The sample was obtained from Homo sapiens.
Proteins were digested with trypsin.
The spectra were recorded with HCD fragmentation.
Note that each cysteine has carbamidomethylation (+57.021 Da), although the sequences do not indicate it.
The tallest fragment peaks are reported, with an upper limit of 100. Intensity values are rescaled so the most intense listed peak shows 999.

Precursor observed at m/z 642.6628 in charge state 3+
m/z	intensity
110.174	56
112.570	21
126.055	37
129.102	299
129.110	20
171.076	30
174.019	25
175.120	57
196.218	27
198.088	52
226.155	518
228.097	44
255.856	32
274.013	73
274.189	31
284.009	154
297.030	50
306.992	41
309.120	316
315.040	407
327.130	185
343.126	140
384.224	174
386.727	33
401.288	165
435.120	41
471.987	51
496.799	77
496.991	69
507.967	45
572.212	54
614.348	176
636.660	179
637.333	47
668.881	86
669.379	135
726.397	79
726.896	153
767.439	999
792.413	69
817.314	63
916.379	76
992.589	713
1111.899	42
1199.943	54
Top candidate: QSQMDSSAVPKPGPDLLR (good)
Modified residues: none; Chemical formula: C81H136N24O28S; Monoisotopic mass: 1924.9677 Da; Intensity explained: 58%; Species: Homo sapiens; Stretches of unproven order: Q1-M4, S6-V9, P10-K11, P12-D15
Labelled peaks: y1 175.120, b2-H2O 198.088, internal-PK 226.155, b3-NH3 327.130, y7²⁺ 384.224, y3 401.288, y9²⁺ 496.799, b5-H2O 572.212, prec-H2O³⁺ 636.660, y13²⁺ 668.881, y13²⁺+i 669.379, y14²⁺ 726.397, y7 767.439, b8-H2O 817.314, b9-H2O 916.379, y9 992.589